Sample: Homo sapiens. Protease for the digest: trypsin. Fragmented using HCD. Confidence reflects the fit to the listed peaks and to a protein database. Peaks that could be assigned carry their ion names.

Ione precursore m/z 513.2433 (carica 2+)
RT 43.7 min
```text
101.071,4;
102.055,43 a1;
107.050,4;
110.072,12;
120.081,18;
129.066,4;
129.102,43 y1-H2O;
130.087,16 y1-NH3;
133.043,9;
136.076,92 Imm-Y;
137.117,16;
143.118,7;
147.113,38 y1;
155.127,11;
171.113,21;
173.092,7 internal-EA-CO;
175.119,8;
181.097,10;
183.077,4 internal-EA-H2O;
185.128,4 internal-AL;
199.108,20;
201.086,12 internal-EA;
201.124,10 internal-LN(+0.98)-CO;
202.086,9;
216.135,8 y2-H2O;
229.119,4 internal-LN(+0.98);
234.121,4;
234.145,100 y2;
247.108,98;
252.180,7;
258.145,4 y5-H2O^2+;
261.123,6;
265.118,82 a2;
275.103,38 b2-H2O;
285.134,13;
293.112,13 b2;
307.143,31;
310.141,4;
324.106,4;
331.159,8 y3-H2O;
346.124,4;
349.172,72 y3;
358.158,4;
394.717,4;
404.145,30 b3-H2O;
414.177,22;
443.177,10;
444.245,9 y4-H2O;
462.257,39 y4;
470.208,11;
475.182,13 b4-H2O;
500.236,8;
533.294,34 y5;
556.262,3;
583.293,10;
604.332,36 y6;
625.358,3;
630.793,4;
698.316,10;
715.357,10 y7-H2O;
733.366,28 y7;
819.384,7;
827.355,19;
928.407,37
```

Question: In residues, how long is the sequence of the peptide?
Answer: Residues: 9.

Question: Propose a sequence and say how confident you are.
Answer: EYEAALN(+0.98)SK, 0.99